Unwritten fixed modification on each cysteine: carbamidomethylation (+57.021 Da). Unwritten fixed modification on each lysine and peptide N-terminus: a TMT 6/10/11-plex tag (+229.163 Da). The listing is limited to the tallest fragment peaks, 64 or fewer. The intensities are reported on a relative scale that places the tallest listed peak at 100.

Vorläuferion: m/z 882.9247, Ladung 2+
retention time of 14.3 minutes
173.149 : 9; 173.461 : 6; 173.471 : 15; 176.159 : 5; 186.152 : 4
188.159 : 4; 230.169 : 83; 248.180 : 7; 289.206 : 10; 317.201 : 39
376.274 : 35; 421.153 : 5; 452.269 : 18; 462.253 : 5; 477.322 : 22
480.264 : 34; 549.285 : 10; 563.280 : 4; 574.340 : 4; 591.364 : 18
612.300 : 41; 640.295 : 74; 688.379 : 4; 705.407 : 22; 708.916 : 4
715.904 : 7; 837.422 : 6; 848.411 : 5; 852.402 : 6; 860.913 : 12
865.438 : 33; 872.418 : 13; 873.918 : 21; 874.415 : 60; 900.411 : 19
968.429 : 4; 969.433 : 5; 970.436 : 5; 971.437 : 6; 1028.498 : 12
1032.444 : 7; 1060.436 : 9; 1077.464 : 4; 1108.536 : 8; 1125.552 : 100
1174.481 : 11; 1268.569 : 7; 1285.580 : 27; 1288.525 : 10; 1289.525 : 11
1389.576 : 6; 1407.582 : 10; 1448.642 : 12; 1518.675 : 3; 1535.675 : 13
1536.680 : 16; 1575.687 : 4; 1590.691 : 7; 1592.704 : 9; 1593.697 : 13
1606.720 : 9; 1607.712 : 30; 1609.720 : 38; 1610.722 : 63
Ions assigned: 230.17 (tag ion), 289.21 (a1), 317.20 (b1), 376.27 (y1), 421.15 (internal-YCP), 452.27 (a2), 462.25 (b2-H2O), 477.32 (y2), 480.26 (b2), 563.28 (y7 2+), 574.34 (y3-NH3), 591.36 (y3), 612.30 (a3), 640.30 (b3), 688.38 (y4-NH3), 705.41 (y4), 848.41 (y5-NH3), 865.44 (y5), 872.42 (a5), 873.92 (precursor-H2O 2+), 874.42 (precursor-NH3 2+), 900.41 (b5), 1028.50 (y6), 1032.44 (a6), 1060.44 (b6), 1108.54 (y7-NH3), 1125.55 (y7), 1174.48 (b7), 1285.58 (y8), 1288.53 (b8), 1289.53 (b8 isotope), 1389.58 (b9), 1448.64 (y9)
Leading candidate: SYCPYCNNTK
ID confidence: 99%
Formula: C70[13C]8H119N17[15N]2O23S2
Matched intensity: 70%
Bond coverage: 9 of 9
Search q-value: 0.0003
Protein match: Glutaredoxin domain-containing protein (CTHT_0068860, G0SH63)
Position in protein: 23-32
Protein's organism: Chaetomium thermophilum
Observed mass: 1763.835 Da

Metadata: The sample was prepared from Thermochaetoides thermophila. Experimental condition: strain: CGMCC 3.17990; material: mycelium; medium: CCM medium; time: 3 days growth; temperature: 30, 50 and 55 °C mixed in one TMT set; fraction: 12. The proteins had been digested by trypsin. Spectra were recorded on Q Exactive Plus using HCD fragmentation.